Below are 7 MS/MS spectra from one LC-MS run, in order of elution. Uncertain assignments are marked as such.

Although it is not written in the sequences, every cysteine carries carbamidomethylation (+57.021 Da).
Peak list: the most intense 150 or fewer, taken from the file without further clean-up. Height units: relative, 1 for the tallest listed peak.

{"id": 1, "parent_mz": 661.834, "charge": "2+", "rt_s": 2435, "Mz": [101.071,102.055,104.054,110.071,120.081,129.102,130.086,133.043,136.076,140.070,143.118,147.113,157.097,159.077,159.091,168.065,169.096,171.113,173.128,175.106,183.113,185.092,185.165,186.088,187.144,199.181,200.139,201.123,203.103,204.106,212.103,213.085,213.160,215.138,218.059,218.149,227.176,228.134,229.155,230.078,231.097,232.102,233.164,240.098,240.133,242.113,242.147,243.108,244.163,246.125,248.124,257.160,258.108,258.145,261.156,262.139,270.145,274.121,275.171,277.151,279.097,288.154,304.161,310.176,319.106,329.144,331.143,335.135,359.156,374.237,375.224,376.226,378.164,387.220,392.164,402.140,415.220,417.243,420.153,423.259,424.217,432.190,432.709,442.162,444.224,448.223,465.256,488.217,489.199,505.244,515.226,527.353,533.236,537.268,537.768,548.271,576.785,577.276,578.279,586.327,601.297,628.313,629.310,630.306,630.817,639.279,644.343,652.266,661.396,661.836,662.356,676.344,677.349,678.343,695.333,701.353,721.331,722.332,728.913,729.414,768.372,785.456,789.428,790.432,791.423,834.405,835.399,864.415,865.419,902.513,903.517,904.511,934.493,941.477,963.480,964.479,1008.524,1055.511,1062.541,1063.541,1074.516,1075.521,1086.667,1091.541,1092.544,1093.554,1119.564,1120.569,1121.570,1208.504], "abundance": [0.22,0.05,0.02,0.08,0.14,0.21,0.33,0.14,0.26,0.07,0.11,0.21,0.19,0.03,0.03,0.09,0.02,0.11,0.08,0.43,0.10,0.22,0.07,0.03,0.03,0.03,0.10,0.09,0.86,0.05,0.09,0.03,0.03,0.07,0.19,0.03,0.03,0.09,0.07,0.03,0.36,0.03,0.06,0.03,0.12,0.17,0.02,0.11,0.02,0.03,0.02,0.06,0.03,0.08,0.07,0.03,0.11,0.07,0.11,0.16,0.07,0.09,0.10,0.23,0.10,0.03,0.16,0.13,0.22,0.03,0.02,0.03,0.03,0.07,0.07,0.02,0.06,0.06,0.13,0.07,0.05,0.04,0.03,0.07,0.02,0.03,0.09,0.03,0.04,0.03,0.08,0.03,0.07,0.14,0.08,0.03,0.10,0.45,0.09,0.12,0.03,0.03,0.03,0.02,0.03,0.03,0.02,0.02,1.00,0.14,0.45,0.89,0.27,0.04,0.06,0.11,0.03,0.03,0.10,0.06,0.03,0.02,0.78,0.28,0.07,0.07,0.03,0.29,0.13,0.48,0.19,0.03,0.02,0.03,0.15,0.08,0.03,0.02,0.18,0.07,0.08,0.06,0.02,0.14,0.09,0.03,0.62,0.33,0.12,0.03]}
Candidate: TTGCLIVCIER selected as M+1 (secure)
Elemental formula: C54H96N16O18S2 | Calculated monoisotopic mass: 1320.6530 Da | Bond coverage: 8 of 10 | Residues whose order the peaks leave open: E10-R11
Labelled peaks:
immonium E	102.055
immonium C(cam)	133.043
int TG	159.077
a2	175.106
b2-H2O	185.092
int IV-CO	185.165
int LI-CO	199.181
b2	203.103
b2 13C	204.106
int IV	213.160
int GC	218.059
int LI	227.176
b3-H2O	242.113
int CL-CO	246.125
int CL	274.121
y2	304.161
int TGC	319.106
int GCL	331.143
b4-H2O	402.140
y3	417.243
b4	420.153
int TGCL	432.190
int GCLI	444.224
a5	505.244
b5-H2O	515.226
b5	533.236
y4	577.276
y4 13C	578.279
b6-H2O	628.313
y5	676.344
y5 13C	677.349
y6	789.428
y6 13C	790.432
y7	902.513
y7 13C	903.517
y8	1062.541
y8 13C	1063.541
y9	1119.564
y9 13C	1120.569
y9 13C2	1121.570

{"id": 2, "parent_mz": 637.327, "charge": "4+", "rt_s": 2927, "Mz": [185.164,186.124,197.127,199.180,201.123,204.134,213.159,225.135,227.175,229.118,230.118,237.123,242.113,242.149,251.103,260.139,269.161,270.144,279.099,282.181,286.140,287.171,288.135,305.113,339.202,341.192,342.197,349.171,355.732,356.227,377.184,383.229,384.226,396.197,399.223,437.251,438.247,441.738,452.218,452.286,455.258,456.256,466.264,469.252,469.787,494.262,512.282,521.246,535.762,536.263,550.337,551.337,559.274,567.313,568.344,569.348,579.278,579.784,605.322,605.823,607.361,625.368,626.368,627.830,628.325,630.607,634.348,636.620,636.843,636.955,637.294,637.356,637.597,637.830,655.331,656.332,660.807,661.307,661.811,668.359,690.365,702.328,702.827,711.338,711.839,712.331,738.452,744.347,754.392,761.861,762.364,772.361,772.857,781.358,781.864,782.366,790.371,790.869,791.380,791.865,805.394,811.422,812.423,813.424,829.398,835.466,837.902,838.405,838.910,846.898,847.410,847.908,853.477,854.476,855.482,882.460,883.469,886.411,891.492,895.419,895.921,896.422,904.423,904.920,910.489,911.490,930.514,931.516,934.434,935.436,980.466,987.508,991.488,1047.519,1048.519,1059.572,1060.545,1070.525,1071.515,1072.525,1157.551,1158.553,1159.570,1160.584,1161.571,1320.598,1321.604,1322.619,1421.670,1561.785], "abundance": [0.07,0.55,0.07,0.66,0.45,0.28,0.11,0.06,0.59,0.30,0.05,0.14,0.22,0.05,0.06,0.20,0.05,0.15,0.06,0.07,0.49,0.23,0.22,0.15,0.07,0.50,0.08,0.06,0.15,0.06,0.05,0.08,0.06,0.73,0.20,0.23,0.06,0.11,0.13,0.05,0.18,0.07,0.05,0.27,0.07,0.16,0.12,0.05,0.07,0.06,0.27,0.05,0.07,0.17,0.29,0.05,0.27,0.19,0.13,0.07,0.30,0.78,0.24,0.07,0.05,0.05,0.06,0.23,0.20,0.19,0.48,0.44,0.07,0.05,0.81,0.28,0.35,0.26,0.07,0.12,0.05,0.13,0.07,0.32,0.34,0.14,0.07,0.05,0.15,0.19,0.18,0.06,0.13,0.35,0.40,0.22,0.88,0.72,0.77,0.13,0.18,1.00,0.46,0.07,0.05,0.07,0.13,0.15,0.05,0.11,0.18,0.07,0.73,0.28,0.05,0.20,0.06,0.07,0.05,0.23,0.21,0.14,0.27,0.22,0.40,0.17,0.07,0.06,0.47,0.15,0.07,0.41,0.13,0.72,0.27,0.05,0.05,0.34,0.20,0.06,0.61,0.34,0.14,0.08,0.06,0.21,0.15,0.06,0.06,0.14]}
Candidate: GKTPAIGIDLGTTYSCVGVWQHGK selected as M+1 (secure)
Elemental formula: C113H177N31O34S | Calculated monoisotopic mass: 2544.2795 Da | Bond coverage: 21 of 23 | Residues whose order the peaks leave open: G1-K2, G23-K24
Labelled peaks:
b2	186.124
int ID-CO	201.123
y2	204.134
int ID	229.118
int AIG	242.149
int YS	251.103
b3-H2O	269.161
b3-NH3	270.144
int PAI	282.181
int GID	286.140
b3	287.171
int PAIG	339.202
y3	341.192
y3 13C	342.197
a4	356.227
int TPAI	383.229
b4	384.226
int IGID	399.223
b5-H2O	437.251
y4-NH3	452.218
int PAIGI	452.286
b5	455.258
y4	469.252
y9(2+)	535.762
y9(2+) 13C	536.263
b6-H2O	550.337
b6-H2O 13C	551.337
int PAIGID	567.313
b6	568.344
b6 13C	569.348
y10(2+)	579.278
y10(2+) 13C	579.784
b7-H2O	607.361
b7	625.368
b7 13C	626.368
y5	655.331
y5 13C	656.332
y11(2+)	660.807
y11(2+) 13C	661.307
y11(2+) 13C2	661.811
y12-H2O(2+)	702.328
y12-H2O(2+) 13C	702.827
y12(2+)	711.338
y12(2+) 13C	711.839
b8	738.452
y6	754.392
y13(2+)	761.861
y13(2+) 13C	762.364
y14-H2O(2+)	781.358
y14-NH3(2+)	781.864
y14-NH3(2+) 13C	782.366
y14(2+)	790.371
y14(2+) 13C	790.869
y7	811.422
y7 13C	812.423
y7 13C2	813.424
b9-H2O	835.466
y15-H2O(2+)	837.902
y15-NH3(2+)	838.405
y15-NH3(2+) 13C	838.910
b9	853.477
b9 13C	854.476
b9 13C2	855.482
y16-H2O(2+)	895.419
y16-H2O(2+) 13C	895.921
y16-H2O(2+) 13C2	896.422
y16(2+)	904.423
y16(2+) 13C	904.920
y8	910.489
y8 13C	911.490
y18-H2O(2+)	980.466
y9	1070.525
y10	1157.551
y10 13C	1158.553
y11	1320.598
y11 13C	1321.604
y12	1421.670

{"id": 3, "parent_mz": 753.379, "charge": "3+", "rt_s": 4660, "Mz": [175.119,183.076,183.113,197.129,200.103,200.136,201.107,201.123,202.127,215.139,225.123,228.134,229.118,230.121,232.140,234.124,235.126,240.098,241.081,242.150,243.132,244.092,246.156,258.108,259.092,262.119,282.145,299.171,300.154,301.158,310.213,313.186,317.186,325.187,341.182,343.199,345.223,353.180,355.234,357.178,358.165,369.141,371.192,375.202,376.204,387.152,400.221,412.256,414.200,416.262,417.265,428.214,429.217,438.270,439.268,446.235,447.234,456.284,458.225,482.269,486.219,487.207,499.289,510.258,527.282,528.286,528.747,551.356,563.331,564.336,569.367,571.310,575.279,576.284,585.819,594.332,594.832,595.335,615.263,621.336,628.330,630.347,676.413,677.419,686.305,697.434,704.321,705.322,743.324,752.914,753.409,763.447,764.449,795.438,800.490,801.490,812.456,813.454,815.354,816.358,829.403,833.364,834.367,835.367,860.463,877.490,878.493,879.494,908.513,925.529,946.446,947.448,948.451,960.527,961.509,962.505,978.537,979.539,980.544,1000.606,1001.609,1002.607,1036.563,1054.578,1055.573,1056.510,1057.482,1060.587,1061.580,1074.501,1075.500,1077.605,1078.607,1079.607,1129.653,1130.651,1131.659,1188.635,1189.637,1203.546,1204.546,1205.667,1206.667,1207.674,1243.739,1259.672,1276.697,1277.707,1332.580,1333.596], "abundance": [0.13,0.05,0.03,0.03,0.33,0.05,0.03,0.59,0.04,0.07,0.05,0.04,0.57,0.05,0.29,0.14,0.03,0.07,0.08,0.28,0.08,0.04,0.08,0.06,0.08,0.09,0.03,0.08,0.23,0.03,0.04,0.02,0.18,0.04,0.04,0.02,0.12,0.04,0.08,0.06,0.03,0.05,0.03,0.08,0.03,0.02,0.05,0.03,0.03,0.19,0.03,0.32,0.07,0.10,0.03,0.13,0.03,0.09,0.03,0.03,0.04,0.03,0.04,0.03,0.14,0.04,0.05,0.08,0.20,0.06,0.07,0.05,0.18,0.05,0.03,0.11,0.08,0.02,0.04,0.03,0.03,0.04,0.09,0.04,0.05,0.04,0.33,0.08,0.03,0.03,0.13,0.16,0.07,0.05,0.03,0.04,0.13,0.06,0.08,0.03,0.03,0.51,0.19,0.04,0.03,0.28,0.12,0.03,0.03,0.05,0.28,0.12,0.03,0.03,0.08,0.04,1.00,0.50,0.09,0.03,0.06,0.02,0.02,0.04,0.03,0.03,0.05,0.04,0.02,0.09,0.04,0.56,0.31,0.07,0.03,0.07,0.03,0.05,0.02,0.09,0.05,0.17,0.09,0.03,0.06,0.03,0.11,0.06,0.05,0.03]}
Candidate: LQLTIQDLEEQLEEEEAAR selected as M+1 (secure)
Elemental formula: C95H157N25O38 | Calculated monoisotopic mass: 2256.1121 Da | Bond coverage: 15 of 18 | Residues whose order the peaks leave open: L1-Q2, Q6-D7, E16-A17
Labelled peaks:
y1	175.119
b2-NH3	225.123
b2	242.150
y2	246.156
int QLT-H2O	325.187
int QLT	343.199
int EQL-H2O	353.180
b3	355.234
int IQD	357.178
int EEQ-H2O	369.141
int EQL	371.192
int EEQ	387.152
b4-H2O	438.270
y4	446.235
y4 13C	447.234
b4	456.284
int TIQD	458.225
int QDLE	486.219
int DLEE	487.207
y9-H2O(2+)	528.747
b5-H2O	551.356
b5	569.367
y5	575.279
y5 13C	576.284
y6-H2O	686.305
y6	704.321
y6 13C	705.322
b7	812.456
b7 13C	813.454
y7-H2O	815.354
y7-H2O 13C	816.358
y7	833.364
y7 13C	834.367
y7 13C2	835.367
b8-NH3	908.513
b8	925.529
y8	946.446
y8 13C	947.448
y8 13C2	948.451
b9-H2O	1036.563
b9	1054.578
b9 13C	1055.573
y9-NH3	1057.482
y9	1074.501
y9 13C	1075.500
y10	1203.546
y10 13C	1204.546
y11	1332.580

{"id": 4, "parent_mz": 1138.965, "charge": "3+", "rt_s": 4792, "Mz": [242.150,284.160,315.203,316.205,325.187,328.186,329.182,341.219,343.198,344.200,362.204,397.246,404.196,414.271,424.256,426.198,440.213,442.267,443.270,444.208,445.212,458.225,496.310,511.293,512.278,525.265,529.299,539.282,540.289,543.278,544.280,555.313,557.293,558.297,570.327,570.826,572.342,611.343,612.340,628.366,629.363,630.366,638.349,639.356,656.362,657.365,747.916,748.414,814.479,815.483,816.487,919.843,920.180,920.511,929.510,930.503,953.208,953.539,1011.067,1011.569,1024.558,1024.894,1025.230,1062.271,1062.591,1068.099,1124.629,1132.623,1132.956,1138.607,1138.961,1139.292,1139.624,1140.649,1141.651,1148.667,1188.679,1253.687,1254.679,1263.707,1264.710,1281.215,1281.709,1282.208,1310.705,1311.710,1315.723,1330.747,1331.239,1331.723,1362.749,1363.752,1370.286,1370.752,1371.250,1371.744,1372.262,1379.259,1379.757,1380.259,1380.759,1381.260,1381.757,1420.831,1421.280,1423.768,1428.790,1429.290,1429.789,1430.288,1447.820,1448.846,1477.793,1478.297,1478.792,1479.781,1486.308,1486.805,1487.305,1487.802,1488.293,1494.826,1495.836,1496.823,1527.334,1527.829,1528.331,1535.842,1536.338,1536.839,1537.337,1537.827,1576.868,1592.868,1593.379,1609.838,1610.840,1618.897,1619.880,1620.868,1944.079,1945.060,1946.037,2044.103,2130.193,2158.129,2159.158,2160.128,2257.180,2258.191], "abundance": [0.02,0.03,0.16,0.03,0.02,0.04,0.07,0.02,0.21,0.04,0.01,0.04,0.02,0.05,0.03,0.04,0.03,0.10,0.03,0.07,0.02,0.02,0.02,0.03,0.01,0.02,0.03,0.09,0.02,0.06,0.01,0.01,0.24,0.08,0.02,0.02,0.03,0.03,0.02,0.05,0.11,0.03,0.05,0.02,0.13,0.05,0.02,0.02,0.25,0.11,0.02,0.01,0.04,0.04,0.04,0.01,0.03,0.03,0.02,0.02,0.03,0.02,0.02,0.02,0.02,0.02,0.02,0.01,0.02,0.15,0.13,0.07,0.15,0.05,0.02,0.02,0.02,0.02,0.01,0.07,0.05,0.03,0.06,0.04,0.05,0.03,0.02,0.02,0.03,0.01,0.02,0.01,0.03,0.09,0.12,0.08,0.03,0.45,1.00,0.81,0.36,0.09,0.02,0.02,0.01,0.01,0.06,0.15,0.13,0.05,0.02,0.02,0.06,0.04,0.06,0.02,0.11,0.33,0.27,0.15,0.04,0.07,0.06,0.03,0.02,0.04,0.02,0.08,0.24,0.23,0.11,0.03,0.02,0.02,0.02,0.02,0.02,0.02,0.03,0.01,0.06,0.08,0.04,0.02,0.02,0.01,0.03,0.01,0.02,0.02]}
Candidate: TGAIVDVPVGEQILGRVVDALGNPIDGKGPLNTK selected as M+2 (probable); TGAIVDVPVGEQ(deam)ILGRVVDALGNPIDGKGPLNTK selected as M+1 (outside chance)
The 1 Da shift has two readings: isotope or deamidation.
Elemental formula: C150H254N42O48 | Calculated monoisotopic mass: 3411.8726 Da | Bond coverage: 17 of 33 | Residues whose order the peaks leave open: T1-I4, G10-L14, G15-V18, A20-L21, P24-I25, G27-K28, P30-L31, N32-K34
Labelled peaks, assuming the first:
int QI	242.150
a4	315.203
a4 13C	316.205
b4-H2O	325.187
int IVD	328.186
int LNT	329.182
int GAIV	341.219
b4	343.198
b4 13C	344.200
y3	362.204
a5	414.271
b5-H2O	424.256
int NPID	440.213
b5	442.267
b5 13C	443.270
a6	529.299
b6-H2O	539.282
b6-H2O 13C	540.289
y5-NH3	555.313
b6	557.293
b6 13C	558.297
y11(2+)	570.327
y11(2+) 13C	570.826
y5	572.342
y6-H2O	611.343
a7	628.366
y6	629.363
y6 13C	630.366
b7-H2O	638.349
b7-H2O 13C	639.356
b7	656.362
b7 13C	657.365
y15(2+)	747.916
y15(2+) 13C	748.414
y8	814.479
y8 13C	815.483
y8 13C2	816.487
y9	929.510
y20(2+)	1011.067
y20(2+) 13C	1011.569
p-NH3(3+)	1132.623
p-NH3(3+) 13C	1132.956
y12	1253.687
y25(2+)	1281.215
y25(2+) 13C	1281.709
y25(2+) 13C2	1282.208
y13	1310.705
y13 13C	1311.710
y26(2+)	1330.747
y26(2+) 13C	1331.239
y27-NH3(2+)	1370.752
y27-NH3(2+) 13C	1371.250
y27-NH3(2+) 13C2	1371.744
y27(2+)	1379.259
y27(2+) 13C	1379.757
y27(2+) 13C2	1380.259
y27(2+) 13C3	1380.759
b29(2+)	1421.280
y28(2+)	1428.790
y28(2+) 13C	1429.290
y28(2+) 13C2	1429.789
y28(2+) 13C3	1430.288
y15-NH3	1477.793
y15-NH3 13C	1478.792
y29(2+)	1486.308
y29(2+) 13C	1486.805
y29(2+) 13C2	1487.305
y29(2+) 13C3	1487.802
y15	1494.826
y15 13C	1495.836
y30-NH3(2+)	1527.334
y30-NH3(2+) 13C	1527.829
y30-NH3(2+) 13C2	1528.331
y30(2+)	1535.842
y30(2+) 13C	1536.338
y30(2+) 13C2	1536.839
y30(2+) 13C3	1537.337
y16	1609.838
y16 13C	1610.840
y32-H2O(2+)	1618.897

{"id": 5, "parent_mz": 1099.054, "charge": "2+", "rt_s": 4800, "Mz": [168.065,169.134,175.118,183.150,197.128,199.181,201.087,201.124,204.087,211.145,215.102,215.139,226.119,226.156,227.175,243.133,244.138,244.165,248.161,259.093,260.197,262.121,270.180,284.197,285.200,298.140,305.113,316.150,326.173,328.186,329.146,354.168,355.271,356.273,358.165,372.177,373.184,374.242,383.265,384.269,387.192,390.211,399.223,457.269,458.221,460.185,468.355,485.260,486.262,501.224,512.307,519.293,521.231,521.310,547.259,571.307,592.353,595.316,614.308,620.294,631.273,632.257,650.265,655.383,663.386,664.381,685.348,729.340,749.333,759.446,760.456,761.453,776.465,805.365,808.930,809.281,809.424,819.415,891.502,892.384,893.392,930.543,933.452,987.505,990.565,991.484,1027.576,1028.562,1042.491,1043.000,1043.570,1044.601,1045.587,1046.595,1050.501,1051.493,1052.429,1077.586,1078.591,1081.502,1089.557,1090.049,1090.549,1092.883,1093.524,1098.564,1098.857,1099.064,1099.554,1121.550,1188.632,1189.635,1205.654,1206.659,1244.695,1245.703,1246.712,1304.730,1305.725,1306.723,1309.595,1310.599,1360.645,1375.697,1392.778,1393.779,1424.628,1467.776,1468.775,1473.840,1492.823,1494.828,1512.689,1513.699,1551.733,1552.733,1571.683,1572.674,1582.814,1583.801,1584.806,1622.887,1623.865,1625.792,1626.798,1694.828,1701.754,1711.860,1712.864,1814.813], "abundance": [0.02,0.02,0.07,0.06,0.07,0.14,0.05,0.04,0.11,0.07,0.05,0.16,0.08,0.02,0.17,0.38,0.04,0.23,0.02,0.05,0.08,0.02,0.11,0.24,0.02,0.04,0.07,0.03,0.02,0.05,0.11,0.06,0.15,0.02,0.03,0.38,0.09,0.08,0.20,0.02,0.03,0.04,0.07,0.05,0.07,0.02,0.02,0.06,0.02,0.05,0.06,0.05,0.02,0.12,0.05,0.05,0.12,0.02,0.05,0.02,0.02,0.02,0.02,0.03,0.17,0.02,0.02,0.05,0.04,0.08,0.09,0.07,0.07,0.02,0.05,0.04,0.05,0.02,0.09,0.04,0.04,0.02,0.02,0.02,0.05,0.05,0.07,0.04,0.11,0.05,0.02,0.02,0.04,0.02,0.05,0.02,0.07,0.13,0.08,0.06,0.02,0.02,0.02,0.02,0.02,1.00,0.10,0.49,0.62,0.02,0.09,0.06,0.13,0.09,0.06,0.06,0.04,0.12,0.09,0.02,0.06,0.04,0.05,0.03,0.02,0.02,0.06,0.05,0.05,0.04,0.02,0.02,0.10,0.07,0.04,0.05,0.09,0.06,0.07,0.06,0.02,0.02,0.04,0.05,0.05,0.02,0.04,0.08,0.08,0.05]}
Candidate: LEEIEDYVQSVDIAAFNKI selected as M+1 (secure)
Elemental formula: C99H154N22O34 | Calculated monoisotopic mass: 2195.0998 Da | Bond coverage: 16 of 18 | Residues whose order the peaks leave open: L1-E2, K18-I19
Labelled peaks:
a2	215.139
b2	243.133
b2 13C	244.138
y2	260.197
int VDI	328.186
b3-H2O	354.168
b3	372.177
b3 13C	373.184
y3	374.242
int FNK	390.211
int VDIA	399.223
a4	457.269
b4	485.260
b4 13C	486.262
y4	521.310
y5	592.353
b5	614.308
y6	663.386
b6	729.340
y7-NH3	759.446
y7-NH3 13C	760.456
y7-NH3 13C2	761.453
y7	776.465
y8	891.502
b7	892.384
b7 13C	893.392
y9	990.565
b8	991.484
y10	1077.586
y10 13C	1078.591
p-H2O(2+)	1089.557
p-H2O(2+) 13C	1090.049
p-H2O(2+) 13C2	1090.549
p(2+)	1098.564
p(2+) 13C	1099.064
y11-NH3	1188.632
y11-NH3 13C	1189.635
y11	1205.654
y11 13C	1206.659
y12	1304.730
y12 13C	1305.725
y12 13C2	1306.723
y13	1467.776
y13 13C	1468.775
y14	1582.814
y15-NH3	1694.828
y15	1711.860
y15 13C	1712.864

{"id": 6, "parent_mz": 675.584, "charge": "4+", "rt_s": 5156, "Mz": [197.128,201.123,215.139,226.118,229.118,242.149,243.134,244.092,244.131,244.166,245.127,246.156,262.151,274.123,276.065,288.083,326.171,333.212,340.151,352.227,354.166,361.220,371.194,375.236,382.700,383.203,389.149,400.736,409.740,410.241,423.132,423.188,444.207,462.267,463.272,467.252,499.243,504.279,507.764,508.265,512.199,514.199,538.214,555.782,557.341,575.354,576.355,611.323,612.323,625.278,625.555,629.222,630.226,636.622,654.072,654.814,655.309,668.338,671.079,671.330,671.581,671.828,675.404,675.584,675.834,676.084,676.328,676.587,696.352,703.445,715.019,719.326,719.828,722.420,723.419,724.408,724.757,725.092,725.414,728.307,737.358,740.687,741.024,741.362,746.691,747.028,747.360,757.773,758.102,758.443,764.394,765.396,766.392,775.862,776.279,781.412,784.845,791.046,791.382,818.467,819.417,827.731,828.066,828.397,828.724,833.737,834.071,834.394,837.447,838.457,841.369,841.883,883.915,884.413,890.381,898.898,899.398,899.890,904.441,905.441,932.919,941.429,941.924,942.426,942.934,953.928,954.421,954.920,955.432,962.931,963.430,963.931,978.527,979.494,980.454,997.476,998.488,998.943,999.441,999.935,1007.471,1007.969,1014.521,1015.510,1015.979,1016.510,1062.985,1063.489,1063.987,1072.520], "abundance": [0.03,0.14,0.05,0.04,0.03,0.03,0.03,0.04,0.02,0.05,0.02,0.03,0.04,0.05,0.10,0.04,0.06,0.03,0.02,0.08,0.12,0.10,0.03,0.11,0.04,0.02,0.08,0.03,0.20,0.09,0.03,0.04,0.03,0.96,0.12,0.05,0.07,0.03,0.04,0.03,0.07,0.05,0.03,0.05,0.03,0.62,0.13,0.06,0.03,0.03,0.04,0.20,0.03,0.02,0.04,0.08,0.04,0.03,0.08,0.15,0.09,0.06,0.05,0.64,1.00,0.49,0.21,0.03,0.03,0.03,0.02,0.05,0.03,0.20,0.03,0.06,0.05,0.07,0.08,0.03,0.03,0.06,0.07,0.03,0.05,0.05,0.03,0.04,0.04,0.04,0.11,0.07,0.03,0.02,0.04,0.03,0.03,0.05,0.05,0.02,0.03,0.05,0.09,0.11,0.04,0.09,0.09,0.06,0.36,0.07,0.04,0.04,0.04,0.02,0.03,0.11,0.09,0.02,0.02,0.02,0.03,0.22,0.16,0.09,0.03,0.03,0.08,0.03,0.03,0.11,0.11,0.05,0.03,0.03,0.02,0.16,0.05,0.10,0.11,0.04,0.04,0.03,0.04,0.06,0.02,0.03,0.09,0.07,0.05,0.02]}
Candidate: SLQDIIAILGMDELSEDDKLTVSR and a calcium ion in place of two protons (+37.947 Da), position not fixed by the fragments (probable)
Labelled peaks:
b2	201.123
y2-NH3	245.127
y2	262.151
y6(2+)	352.227
y3	361.220
y7-H2O(2+)	400.736
y7(2+)	409.740
y7(2+) 13C	410.241
b4	444.207
y4	462.267
y4 13C	463.272
y8(2+)	467.252
y5-H2O	557.341
y5	575.354
y5 13C	576.355
y22(4+)	625.555
p-H2O(4+)	671.079
p-NH3(4+)	671.330
p-NH3(4+) 13C	671.581
p-NH3(4+) 13C2	671.828
p(4+)	675.584
p(4+) 13C	675.834
p(4+) 13C2	676.084
p(4+) 13C3	676.328
y12(2+)	696.352
y6	703.445
y19(3+)	715.019
y21(3+)	791.046
y21(3+) 13C	791.382
y7	818.467
y22(3+)	833.737
y22(3+) 13C	834.071
b19(2+)	1062.985
b19(2+) 13C	1063.489
b19(2+) 13C2	1063.987

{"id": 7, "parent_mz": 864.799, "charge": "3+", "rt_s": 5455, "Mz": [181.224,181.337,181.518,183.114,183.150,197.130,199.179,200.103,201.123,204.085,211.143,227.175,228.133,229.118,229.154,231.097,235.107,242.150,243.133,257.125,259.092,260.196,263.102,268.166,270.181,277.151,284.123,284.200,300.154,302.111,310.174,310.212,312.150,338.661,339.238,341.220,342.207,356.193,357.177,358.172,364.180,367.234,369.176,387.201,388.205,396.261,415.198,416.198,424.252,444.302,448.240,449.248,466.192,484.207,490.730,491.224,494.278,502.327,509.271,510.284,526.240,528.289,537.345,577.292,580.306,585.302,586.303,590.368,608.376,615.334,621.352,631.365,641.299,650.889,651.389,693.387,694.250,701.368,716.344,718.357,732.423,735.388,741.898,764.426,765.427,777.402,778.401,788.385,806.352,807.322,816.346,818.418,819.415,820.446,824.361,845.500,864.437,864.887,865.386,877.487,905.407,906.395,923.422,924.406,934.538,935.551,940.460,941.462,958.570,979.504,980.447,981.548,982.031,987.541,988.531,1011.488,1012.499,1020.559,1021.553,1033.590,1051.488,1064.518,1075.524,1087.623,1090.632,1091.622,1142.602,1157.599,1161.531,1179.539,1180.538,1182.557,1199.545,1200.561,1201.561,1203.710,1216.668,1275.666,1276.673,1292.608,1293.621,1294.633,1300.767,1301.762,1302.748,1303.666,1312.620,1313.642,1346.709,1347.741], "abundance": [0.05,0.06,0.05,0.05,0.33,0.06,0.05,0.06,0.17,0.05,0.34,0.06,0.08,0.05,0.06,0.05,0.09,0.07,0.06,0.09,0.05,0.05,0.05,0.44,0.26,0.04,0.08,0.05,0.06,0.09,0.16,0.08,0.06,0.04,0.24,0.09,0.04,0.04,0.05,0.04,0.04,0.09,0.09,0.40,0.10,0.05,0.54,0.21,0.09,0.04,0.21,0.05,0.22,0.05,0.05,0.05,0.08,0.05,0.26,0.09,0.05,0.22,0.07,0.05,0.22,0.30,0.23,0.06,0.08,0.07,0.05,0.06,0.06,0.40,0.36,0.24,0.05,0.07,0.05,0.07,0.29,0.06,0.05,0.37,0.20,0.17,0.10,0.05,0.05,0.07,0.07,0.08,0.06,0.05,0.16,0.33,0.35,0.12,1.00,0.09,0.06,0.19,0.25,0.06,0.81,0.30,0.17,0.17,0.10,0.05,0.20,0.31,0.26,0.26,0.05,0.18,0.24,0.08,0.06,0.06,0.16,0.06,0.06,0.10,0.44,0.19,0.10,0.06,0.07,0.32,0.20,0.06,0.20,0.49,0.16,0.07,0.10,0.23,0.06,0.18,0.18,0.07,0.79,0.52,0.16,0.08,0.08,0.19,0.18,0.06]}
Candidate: NFYGGN(deam)GIVGAQIPLGVGIALAAQYK (favoured); N(deam)FYGGNGIVGAQIPLGVGIALAAQYK (outside chance)
These differ only in where the modification sits.
Labelled peaks, assuming the first:
int VGA	228.133
int GIA	242.150
int GAQ	257.125
int PLG	268.166
int GIV	270.181
y2	310.174
int IVGA	341.220
int VGAQ	356.193
int PLGV	367.234
int PLGVG	424.252
y4	509.271
y5	580.306
y13(2+)	650.889
y13(2+) 13C	651.389
y6	693.387
b7-NH3	694.250
y7	764.426
y7 13C	765.427
b8-H2O	806.352
b8-NH3	807.322
b8	824.361
b9-H2O	905.407
b9-NH3	906.395
b9	923.422
y9	934.538
b10	980.447
y10	1033.590
b11	1051.488
y11	1090.632
b12-H2O	1161.531
b12	1179.539
b12 13C	1180.538
y12	1203.710
b13	1292.608
b13 13C	1293.621
b13 13C2	1294.633
y13	1300.767
y13 13C	1301.762

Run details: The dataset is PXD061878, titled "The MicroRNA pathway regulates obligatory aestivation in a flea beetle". Material from Psylliodes chrysocephalus was analysed. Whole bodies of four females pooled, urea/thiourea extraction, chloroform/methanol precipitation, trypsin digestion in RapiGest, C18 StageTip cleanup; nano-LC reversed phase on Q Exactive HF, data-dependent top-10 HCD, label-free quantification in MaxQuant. Sample conditions: material: whole body, adult females (pool of 4). Digestion protease: trypsin. Fragmentation method: HCD.